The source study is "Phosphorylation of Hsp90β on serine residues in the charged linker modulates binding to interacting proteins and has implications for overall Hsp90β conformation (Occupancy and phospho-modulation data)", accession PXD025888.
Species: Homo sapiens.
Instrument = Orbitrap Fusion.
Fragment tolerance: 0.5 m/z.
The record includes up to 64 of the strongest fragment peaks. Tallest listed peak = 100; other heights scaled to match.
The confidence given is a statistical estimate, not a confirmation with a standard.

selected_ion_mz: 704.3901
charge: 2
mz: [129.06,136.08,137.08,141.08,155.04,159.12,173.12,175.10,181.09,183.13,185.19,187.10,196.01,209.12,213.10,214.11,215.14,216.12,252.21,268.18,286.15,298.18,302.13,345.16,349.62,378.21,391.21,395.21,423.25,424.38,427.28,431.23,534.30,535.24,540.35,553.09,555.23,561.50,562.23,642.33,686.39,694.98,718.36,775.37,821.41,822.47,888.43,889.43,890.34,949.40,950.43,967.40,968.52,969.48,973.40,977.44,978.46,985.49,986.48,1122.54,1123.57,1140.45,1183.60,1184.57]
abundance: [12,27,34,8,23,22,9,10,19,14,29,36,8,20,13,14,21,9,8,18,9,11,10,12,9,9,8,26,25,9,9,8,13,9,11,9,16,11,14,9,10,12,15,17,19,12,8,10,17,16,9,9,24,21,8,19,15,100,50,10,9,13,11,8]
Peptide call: TLAHPISQEYLK[+8.0142]
Chance of being right: 99%
Alternatives: -
Mods: a heavy SILAC label on K12 | Formula: C58[13C]6H102N14[15N]2O19 | Bond coverage: 8 of 11 | Neutral mass: 1406.766 Da
Matched peaks: 136.08 -> imm Y, 137.08 -> y1-H2O, 155.04 -> y1, 187.10 -> a2, 215.14 -> b2, 268.18 -> y2, 286.15 -> b3, 395.21 -> a4, 423.25 -> b4, 424.38 -> b4 iso1, 431.23 -> y3, 775.37 -> y6, 888.43 -> y7, 968.52 -> y8-NH3, 977.44 -> b9, 978.46 -> b9 iso1, 985.49 -> y8, 986.48 -> y8 iso1, 1122.54 -> y9 or b10-H2O, 1140.45 -> b10